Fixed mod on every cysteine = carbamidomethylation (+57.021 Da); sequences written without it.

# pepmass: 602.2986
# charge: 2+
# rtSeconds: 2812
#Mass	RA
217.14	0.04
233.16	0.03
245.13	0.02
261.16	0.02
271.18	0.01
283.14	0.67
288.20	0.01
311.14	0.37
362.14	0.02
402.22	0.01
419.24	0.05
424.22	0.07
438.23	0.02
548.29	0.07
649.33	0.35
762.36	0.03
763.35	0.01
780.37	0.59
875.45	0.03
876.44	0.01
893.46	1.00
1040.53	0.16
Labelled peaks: 217.14 is LM-CO internal | 233.16 is FL-CO internal | 245.13 is LM internal | 261.16 is FL internal | 271.18 is y2-NH3 | 283.14 is a2 | 288.20 is y2 | 311.14 is b2 | 362.14 is MTE internal | 402.22 is y3-NH3 | 419.24 is y3 | 424.22 is b3 | 438.23 is y7-H2O 2+ | 548.29 is y4 | 649.33 is y5 | 762.36 is y6-H2O | 763.35 is y6-NH3 | 780.37 is y6 | 875.45 is y7-H2O | 876.44 is y7-NH3 | 893.46 is y7 | 1040.53 is y8
Top hit: YFLMTEMLR
Conf.: 99%
Modified residues: none
Calculated monoisotopic mass: 1202.5828 Da
Error: -0.1 ppm
Backbone bonds with an ion: 7 of 8
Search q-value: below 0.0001
From protein: Oxidoreductase-like protein (CTHT_0050220, G0SBG8)
Location: 731-739
Protein's organism: Chaetomium thermophilum
Measured neutral mass: 1202.583 Da

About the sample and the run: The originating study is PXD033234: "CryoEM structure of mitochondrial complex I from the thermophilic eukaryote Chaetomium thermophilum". The sample material stems from Thermochaetoides thermophila. Conditions of this sample: material: purified mitochondrial complex I. Digestion was done with trypsin. Spectra were recorded on Orbitrap Fusion Lumos using HCD fragmentation.